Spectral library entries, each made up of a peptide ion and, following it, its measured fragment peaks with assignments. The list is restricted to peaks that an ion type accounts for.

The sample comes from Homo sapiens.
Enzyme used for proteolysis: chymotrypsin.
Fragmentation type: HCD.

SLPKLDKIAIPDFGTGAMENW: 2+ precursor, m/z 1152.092
159.092 6 immonium W
173.129 9 a2
201.124 12 b2
205.098 7 y1
282.182 6 internal AIP
319.141 8 y2
326.171 6 internal IPD
695.448 7 internal PKLDKI
782.478 7 b7
895.562 13 b8
966.599 21 b9
993.026 5 b19 2+
1012.421 9 y9
1052.033 8 y19 2+
1061.675 5 b10-H2O
1079.684 100 b10
1143.575 7 parent-NH3 2+
1206.489 10 y11-H2O
1207.476 8 y11-NH3
1224.500 81 y11
1291.766 6 b12
1337.582 5 y12
1438.829 5 b13
1724.951 5 b17
Confidence: almost certain, 99%

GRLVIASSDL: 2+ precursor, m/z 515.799
132.102 40 y1
229.119 8 y2-H2O
247.129 37 y2
272.088 14 internal SSD-H2O
290.099 11 internal SSD
361.136 6 internal ASSD
398.288 5 a4
426.283 19 b4
511.373 16 a5
539.368 50 b5
582.410 13 a6
610.405 64 b6
669.442 10 a7
679.427 12 b7-H2O
697.437 31 b7
756.474 17 a8
766.458 12 b8-H2O
784.469 29 b8
881.487 6 b9-H2O
899.496 100 b9
Confidence: almost certain, 99%

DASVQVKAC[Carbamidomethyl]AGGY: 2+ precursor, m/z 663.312
133.043 20 immonium C(cam)
136.076 42 immonium Y
159.077 33 a2
182.082 93 y1
187.072 55 b2
239.103 53 y2
256.094 89 b3-H2O
274.104 63 b3
296.125 23 y3
315.167 17 internal SVQ
355.163 59 b4-H2O
373.173 17 b4
726.326 93 y7
825.395 87 y8
936.429 55 y9-NH3
953.453 100 y9
1052.522 25 y10
Confidence: almost certain, 99%

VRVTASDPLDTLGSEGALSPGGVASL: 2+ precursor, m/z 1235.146
212.103 4 internal PGG
219.134 2 y2
299.136 2 internal SPGG
311.172 14 internal PGGV
329.183 2 internal GALS
382.209 15 internal PGGVA
456.294 2 b4
469.242 15 internal PGGVAS
527.332 3 b5
582.326 8 y7-H2O
600.337 100 y7
614.364 4 b6
669.359 3 y8-H2O
687.369 32 y8
729.391 44 b7
799.907 3 b16 2+
800.454 4 y9
826.424 2 b17-H2O 2+
826.922 2 b17-H2O 2+ iso1
835.426 5 b17 2+
891.967 2 b18 2+
926.476 3 b19-H2O 2+
928.512 4 y11
935.484 5 b19 2+
939.528 7 b9
1041.032 2 b22 2+
1054.555 20 b10
1057.556 2 y12
1081.561 2 b23-H2O 2+
1090.565 2 b23 2+
1126.084 2 b24 2+
1126.584 3 y13-H2O
1155.603 6 b11
1201.609 4 y14
1240.692 3 a12
1268.688 18 b12
1325.710 6 b13
1412.741 5 b14
1541.784 10 b15
1598.806 4 b16
1669.844 9 b17
1740.907 2 y19
1754.932 5 a18
1782.928 22 b18
1841.964 4 a19
1851.950 11 b19-H2O
1869.960 34 b19
Confidence: almost certain, 99%

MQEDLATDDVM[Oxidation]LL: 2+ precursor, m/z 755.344
132.102 14 y1
233.132 35 internal M[Oxidation]L-CO
243.080 10 b2-NH3
245.187 71 y2
247.111 14 internal VM[Oxidation]
260.107 47 b2
261.127 32 internal M[Oxidation]L
332.110 17 internal TDD
362.139 17 internal DVM[Oxidation]
373.136 11 internal QED
389.150 16 b3
392.222 43 y3
403.147 12 internal ATDD
477.166 23 internal DDVM[Oxidation]
504.177 31 b4
589.267 12 a5
617.262 34 b5
688.299 47 b6
771.336 11 b7-H2O
789.346 14 b7
904.374 12 b8
1001.391 16 b9-H2O
1019.401 100 b9
1100.459 24 b10-H2O
1118.469 46 b10
1247.494 17 b11-H2O
1265.504 24 b11
Confidence: almost certain, 99%